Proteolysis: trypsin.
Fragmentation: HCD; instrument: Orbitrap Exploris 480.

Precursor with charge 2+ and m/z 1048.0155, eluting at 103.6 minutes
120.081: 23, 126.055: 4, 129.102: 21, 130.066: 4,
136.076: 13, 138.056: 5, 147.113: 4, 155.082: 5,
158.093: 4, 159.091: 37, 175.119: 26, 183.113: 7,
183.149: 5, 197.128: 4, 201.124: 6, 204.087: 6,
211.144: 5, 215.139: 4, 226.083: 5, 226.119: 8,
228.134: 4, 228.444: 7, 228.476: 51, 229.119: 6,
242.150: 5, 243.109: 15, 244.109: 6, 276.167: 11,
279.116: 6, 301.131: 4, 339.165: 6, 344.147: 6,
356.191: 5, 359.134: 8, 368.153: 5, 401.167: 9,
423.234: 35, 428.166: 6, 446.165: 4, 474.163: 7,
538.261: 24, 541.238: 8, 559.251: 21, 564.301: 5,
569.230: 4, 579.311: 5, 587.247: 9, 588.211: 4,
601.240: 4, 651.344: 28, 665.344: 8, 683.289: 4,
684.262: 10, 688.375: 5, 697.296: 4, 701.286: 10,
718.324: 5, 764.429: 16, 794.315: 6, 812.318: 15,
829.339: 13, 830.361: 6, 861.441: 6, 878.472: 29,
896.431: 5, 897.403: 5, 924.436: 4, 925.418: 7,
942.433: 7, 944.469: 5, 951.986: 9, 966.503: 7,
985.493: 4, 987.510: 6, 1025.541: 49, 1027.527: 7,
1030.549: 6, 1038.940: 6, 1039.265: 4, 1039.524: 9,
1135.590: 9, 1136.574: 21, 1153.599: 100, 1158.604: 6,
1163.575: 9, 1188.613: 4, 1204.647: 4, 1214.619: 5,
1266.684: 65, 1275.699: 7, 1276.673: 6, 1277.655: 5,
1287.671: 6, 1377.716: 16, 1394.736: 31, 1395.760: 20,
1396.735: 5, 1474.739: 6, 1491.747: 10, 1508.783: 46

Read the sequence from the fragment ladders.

The precursor ion (m/z 1048.0155, charge 2+) has a neutral mass of 2094.016 Da.

y series | from C-terminus | start H2O + H+ (19.018):
y1 175.119: +156.101 = R
y2 276.167: +101.048 = T
y3 423.234: +147.067 = F
y4 538.261: +115.027 = D
y5 651.344: +113.083 = L/I
y6 764.429: +113.085 = L/I
y7 878.472: +114.043 = N
y8 1025.541: +147.069 = F
y9 1153.599: +128.058 = Q
y10 1266.684: +113.085 = L/I
y11 1394.736: +128.052 = Q
y12 1508.783: +114.047 = N
Remainder from the last y ion to MH+: 586.24 = a stretch of undetermined residues

With a proton (1.007) as the starting point, the b ladder from the N-terminus reads:
b2 229.119: +228.112 = a mass that would fit D + L/I, or E + V, or M + P
b3 344.147: +115.028 = D
b4 401.167: +57.020 = G
b5 587.247: +186.080 = W
b6 701.286: +114.039 = N
b7 829.339: +128.053 = Q
b8 942.433: +113.094 = L/I

Putting the steps together: [228.112]DGWNQLQFNLLDFTR. This is not a full sequence. Leu and Ile weigh the same, so both are written L.

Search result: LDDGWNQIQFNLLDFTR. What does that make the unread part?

228.112 Da is LD, whose residues add up to 228.111.
Whole peptide: calculated 2094.017 Da, measured 2094.016.

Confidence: 0.99
What each peak is: 1153.599 y9 | 1266.684 y10 | 1025.541 y8 | 1508.783 y12 | 159.091 imm W | 423.234 y3 | 1394.736 y11 | 878.472 y7 | 651.344 y5 | 175.119 y1 | 538.261 y4 | 120.081 imm F | 1136.574 y9-NH3 | 559.251 a5 | 764.429 y6 | 1377.716 y11-NH3 | 243.109 internal NQ | 812.318 b7-NH3 | 829.339 b7 | 276.167 y2 | 701.286 b6 | 684.262 b6-NH3 | 1491.747 y12-NH3 | 401.167 b4 | 1135.590 y9-H2O | 587.247 b5 | 359.134 internal DGW | 474.163 internal DDGW | 942.433 b8 | 229.119 b2 | 201.124 a2 | 344.147 b3 | 861.441 y7-NH3 | 244.109 internal GW | 242.150 internal QI | 356.191 internal NQI | 228.134 internal NL | 158.093 y1-NH3 | 569.230 b5-H2O | 301.131 internal WN